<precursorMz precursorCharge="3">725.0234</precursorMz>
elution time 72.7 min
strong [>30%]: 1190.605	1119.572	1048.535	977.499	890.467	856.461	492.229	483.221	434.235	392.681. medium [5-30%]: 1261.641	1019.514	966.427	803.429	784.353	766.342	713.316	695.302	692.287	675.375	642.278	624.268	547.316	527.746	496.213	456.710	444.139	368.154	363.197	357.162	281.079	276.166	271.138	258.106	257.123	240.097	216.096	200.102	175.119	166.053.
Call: EQQQQAAQAAAASSQQLASTR
Probability correct: 0.99
Formula: C86H145N31O35
Monoisotopic mass: 2172.0519 Da
Intensity explained: 71%
Backbone bonds with an ion: 17 of 20
Taxon: Chlamydomonas reinhardtii
Measured neutral mass: 2172.048 Da
Order not fixed by the main ion series: E1-Q2
Annotation: 175.119 [y(1)]; 200.102 [int. QA]; 216.096 [int. SQ]; 240.097 [b(2)-H2O]; 257.123 [int. QQ]; 258.106 [b(2)]; 271.138 [int. QAA]; 276.166 [y(2)]; 363.197 [y(3)]; 368.154 [b(3)-H2O]; 434.235 [y(4)]; 496.213 [b(4)-H2O]; 547.316 [y(5)]; 624.268 [b(5)-H2O]; 642.278 [b(5)]; 675.375 [y(6)]; 695.302 [b(6)-H2O]; 713.316 [b(6)]; 766.342 [b(7)-H2O]; 784.353 [b(7)]; 803.429 [y(7)]; 890.467 [y(8)]; 966.427 [b(9)-NH3]; 977.499 [y(9)]; 1048.535 [y(10)]; 1119.572 [y(11)]; 1190.605 [y(12)]; 1261.641 [y(13)]

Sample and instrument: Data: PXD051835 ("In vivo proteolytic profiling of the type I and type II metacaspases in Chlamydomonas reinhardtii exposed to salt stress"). The analysed material came from Chlamydomonas reinhardtii. For digestion, trypsin was used. Recorded on Q Exactive HF.